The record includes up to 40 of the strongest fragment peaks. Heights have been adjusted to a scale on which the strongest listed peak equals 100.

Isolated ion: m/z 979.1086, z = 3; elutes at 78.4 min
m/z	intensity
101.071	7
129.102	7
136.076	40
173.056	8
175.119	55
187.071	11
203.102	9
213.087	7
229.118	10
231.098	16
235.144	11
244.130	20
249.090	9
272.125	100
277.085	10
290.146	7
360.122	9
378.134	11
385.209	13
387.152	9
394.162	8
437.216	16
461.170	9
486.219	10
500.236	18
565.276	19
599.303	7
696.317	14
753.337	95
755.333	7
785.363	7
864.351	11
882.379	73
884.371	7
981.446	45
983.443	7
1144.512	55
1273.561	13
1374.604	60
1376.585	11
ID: DGVIDVGEAQTM(ox)ETVTEYVEGMQFDR
Match confidence: high, 99%
Alternative assignments: none found
Modified residues: oxidation on M12; Calculated mass: 2934.2899 Da; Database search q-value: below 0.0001
Labelled peaks:
272.125,b3+
753.337,y6+
882.379,y7+
1374.604,y11+
175.119,y1+
1144.512,y9+
981.446,y8+
136.076,immonium Y
244.130,a3+
565.276,y4+
500.236,b5+
231.098,internal ET
437.216,y3+
696.317,y5+
385.209,b4+
1273.561,y10+
187.071,internal GE
378.134,internal TM(ox)E
277.085,internal M(ox)E
229.118,internal ID
249.090,internal TM(ox)
203.102,internal ET-CO
360.122,internal TM(ox)E-H2O
173.056,b2+
394.162,internal TEY
213.087,internal ET-H2O
290.146,y2+
599.303,b6+
101.071,immonium Q
785.363,b8+

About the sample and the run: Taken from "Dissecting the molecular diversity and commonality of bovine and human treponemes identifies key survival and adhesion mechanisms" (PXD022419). Digestion of the proteins employed trypsin. Note that the instrument was Q Exactive.